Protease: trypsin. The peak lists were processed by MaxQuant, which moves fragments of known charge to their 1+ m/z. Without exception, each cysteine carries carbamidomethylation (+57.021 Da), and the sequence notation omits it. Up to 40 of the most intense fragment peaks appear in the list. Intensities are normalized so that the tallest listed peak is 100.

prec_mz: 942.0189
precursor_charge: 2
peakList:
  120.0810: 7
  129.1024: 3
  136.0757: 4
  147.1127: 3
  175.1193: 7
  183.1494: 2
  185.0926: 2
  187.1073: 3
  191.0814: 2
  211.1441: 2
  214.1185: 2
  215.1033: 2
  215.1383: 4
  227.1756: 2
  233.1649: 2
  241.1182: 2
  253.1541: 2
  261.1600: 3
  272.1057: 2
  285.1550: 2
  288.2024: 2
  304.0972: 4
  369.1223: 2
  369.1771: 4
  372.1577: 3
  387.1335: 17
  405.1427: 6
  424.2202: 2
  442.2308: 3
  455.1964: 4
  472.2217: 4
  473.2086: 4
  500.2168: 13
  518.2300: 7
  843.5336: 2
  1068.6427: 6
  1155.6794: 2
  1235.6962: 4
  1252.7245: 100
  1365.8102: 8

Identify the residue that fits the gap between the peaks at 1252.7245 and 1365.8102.
The spacing of 113.0857 matches leucine or isoleucine (L/I), whose residue mass is 113.0841.

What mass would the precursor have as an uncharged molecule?
1882.023 Da, from (m/z − 1.00728) × 2.

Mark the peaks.
y1 +R at 175.12, y2 +L at 288.20, y7 at 843.53, y9 +PQ at 1068.64, y10 +S at 1155.68, y11 +P at 1252.72, y12 +I at 1365.81, b3 +DGM at 304.10, b4 +T at 405.14, b5 +L at 518.23, y11-NH3 at 1235.70, b4-H2O at 387.13, b5-H2O at 500.22, internal-IP-CO at 183.15, internal-PS at 185.09, internal-IP at 211.14, internal-TL at 215.14, internal-LI at 227.18

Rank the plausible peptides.
1. DGMTLIPSPQEVTLILR - 0.99

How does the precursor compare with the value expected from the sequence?
The error is -0.1 ppm, given a calculated m/z of 942.0190.

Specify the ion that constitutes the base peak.
The ion observed at m/z 1252.7245 is y11. It represents the last 11 residues (PSPQEVTLILR), charge 1+.

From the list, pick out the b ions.
b3, b4 and b5.